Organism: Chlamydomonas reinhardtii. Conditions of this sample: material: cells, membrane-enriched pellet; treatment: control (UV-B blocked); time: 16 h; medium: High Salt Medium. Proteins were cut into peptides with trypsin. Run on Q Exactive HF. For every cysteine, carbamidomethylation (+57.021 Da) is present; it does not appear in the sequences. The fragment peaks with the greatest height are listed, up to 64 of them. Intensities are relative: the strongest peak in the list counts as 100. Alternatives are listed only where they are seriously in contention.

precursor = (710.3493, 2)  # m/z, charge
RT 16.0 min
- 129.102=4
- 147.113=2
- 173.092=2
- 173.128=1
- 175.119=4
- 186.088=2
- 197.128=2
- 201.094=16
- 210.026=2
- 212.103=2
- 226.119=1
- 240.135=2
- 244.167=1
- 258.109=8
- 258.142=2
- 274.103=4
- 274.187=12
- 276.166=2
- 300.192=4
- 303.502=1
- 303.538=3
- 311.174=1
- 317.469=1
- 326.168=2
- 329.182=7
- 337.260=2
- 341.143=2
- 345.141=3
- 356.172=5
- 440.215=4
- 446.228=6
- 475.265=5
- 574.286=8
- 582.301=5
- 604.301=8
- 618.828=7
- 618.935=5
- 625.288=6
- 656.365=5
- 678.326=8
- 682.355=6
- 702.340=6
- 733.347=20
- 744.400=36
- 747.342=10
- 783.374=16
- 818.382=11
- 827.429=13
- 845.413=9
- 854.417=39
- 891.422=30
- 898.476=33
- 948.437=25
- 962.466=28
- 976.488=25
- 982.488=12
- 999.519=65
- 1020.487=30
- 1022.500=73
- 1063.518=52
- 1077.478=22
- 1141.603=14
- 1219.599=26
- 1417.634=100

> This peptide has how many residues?
It contains 14 residues.

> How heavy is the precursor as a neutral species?
With 1.00728 as the proton mass, (m/z − 1.00728) × 2 = 1418.684 Da.

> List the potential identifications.
AEGVTAM(+15.99)GLQGDVR
How sure: very strong, 99%

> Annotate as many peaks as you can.
- 173.092: a2
- 175.119: y1
- 240.135: GVT-H2O internal
- 258.109: b3
- 258.142: GVT internal
- 274.187: y2
- 329.182: GVTA internal
- 440.215: b5-H2O
- 446.228: y4
- 574.286: y5
- 744.400: y7
- 827.429: y8-CH4SO
- 891.422: y8
- 898.476: y9-CH4SO
- 962.466: y9
- 999.519: y10-CH4SO
- 1063.518: y10
- 1219.599: y12

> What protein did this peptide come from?
2,4-dienoyl-CoA reductase [(3E)-enoyl-CoA-producing] (CHLRE_17g731850v5, A0A2K3CR15), residues 58 to 71.

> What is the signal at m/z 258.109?
The peak at m/z 258.109 belongs to b3, i.e. the first 3 residues (AEG), charge 1+.